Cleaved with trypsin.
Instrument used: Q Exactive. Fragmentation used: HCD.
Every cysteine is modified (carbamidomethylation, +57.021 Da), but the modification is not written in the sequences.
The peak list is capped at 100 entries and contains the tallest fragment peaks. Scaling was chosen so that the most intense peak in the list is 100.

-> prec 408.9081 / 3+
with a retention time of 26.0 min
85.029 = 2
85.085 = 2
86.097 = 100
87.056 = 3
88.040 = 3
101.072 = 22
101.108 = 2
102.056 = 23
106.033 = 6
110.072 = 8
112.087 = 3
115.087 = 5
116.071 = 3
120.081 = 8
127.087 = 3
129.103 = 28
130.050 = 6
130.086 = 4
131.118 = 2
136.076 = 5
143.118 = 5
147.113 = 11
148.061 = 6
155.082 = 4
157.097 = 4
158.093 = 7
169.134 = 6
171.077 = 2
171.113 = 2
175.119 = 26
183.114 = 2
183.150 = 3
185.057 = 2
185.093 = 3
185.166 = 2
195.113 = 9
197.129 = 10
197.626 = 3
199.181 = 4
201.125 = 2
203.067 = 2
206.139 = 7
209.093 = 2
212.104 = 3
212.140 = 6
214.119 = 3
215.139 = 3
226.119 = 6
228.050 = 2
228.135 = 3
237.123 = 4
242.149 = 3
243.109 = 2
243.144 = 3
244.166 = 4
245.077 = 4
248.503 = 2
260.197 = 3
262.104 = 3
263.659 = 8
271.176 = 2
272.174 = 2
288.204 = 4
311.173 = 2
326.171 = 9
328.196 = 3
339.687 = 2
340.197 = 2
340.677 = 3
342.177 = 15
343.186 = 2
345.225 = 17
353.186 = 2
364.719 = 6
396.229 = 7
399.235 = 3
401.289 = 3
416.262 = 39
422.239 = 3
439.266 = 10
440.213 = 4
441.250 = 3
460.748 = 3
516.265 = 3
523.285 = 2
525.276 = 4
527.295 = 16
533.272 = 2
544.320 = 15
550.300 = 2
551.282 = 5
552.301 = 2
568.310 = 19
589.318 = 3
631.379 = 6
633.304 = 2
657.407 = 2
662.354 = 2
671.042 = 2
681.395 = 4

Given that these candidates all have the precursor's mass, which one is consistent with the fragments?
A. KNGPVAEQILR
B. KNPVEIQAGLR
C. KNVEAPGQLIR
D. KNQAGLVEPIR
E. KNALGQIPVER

KNPVEIQAGLR, choice B.

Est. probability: 99%
Matched peaks: L/I immonium = 86.097, y(4) = 416.262, y(1) = 175.119, E immonium = 102.056, Q immonium = 101.072, b(5) = 568.310, y(3) = 345.225, y(5)-NH3 = 527.295, y(5) = 544.320, internal PV = 197.129, b(4) = 439.266, internal PVE = 326.171, y(1)-NH3 = 158.093, b(7)-H2O++ = 396.229, b(2)-NH3 = 226.119, internal PV-CO = 169.134, b(5)-NH3 = 551.282, internal GL-CO = 143.118, y(2) = 288.204, internal NPVE = 440.213, b(6) = 681.395, y(3)-NH3 = 328.196, internal IQ = 242.149, N immonium = 87.056, y(4)-NH3 = 399.235, b(9)-NH3++ = 460.748, internal NP = 212.104, R-NH3 immonium = 112.087, b(4)-NH3 = 422.239, b(2) = 243.144, internal NPV = 311.173, y(6) = 657.407, a(1) = 101.108, b(3) = 340.197, y(2)-NH3 = 271.176, b(5)-H2O = 550.300, internal GL = 171.113